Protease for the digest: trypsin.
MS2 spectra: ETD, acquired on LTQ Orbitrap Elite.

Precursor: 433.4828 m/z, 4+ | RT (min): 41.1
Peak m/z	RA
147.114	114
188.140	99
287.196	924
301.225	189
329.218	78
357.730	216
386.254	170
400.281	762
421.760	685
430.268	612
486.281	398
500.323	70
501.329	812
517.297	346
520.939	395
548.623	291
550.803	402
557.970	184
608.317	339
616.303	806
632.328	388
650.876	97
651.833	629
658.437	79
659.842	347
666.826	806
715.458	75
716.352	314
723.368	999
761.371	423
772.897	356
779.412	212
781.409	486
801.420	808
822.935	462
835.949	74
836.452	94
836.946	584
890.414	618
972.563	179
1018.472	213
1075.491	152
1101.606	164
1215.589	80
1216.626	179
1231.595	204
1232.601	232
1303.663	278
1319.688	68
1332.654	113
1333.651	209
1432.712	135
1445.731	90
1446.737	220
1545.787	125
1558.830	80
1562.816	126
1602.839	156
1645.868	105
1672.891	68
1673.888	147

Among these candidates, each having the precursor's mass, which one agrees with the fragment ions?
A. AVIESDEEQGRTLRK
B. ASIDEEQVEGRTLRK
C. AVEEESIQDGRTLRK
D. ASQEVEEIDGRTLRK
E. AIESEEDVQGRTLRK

A

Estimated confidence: 99%
Annotation: 147.114: y1 +K, 287.196: z2 +RK, 400.281: z3 +L, 501.329: z4 +T, 329.218: z5^2 +R, 357.730: z6^2 +G, 421.760: z7^2 +Q, 486.281: z8^2 +E, 550.803: z9^2 +E, 608.317: z10^2 +D, 651.833: z11^2 +S, 716.352: z12^2 +E, 772.897: z13^2 +I, 548.623: z14^3 +V, 188.140: c2 +AV, 301.225: c3 +I, 430.268: c4 +E, 517.297: c5 +S, 632.328: c6 +D, 761.371: c7 +E, 890.414: c8 +E, 1018.472: c9 +Q, 1075.491: c10 +G, 1231.595: c11 +R, 616.303: c11^2, 1332.654: c12 +T, 666.826: c12^2, 1445.731: c13 +L, 723.368: c13^2, 801.420: c14^2 +R, 658.437: z5+H, 715.458: z6+H, 972.563: z8+H, 1101.606: z9+H, 1216.626: z10+H, 1303.663: z11+H, 1432.712: z12+H, 1545.787: z13+H, 1232.601: c11 iso1